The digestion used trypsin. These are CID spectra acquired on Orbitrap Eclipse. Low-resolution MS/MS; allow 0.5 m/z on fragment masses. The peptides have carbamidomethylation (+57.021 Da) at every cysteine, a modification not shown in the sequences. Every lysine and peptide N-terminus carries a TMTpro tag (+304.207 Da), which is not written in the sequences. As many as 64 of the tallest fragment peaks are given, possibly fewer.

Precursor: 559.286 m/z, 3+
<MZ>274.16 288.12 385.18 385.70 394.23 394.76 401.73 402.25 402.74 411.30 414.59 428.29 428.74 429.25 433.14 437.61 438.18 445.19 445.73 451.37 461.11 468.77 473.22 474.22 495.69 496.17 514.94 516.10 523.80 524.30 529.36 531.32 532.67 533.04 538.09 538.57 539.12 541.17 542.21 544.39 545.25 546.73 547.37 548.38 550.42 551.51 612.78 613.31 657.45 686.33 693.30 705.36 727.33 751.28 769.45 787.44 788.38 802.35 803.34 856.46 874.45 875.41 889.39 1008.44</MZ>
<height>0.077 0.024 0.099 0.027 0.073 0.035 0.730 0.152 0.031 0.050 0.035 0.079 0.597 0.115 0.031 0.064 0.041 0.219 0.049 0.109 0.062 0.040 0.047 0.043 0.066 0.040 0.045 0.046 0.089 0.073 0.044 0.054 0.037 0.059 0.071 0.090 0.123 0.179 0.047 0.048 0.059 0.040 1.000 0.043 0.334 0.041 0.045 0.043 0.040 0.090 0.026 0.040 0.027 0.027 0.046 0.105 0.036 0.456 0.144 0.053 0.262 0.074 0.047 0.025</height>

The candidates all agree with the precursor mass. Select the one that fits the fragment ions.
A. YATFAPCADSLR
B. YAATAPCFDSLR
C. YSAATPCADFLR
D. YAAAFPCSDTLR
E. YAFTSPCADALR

E, sequence YAFTSPCADALR.

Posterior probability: 0.99
Fragment annotation:
ion	m/z
y2	288.12
y7++	401.73
y8++	445.19
y9++	495.69
y5	545.25
b3	686.33
y6	705.36
b4	787.44
b4 isotope	788.38
y7	802.35
y7 isotope	803.34
b5-H2O	856.46
b5	874.45
b5 isotope	875.41
y8	889.39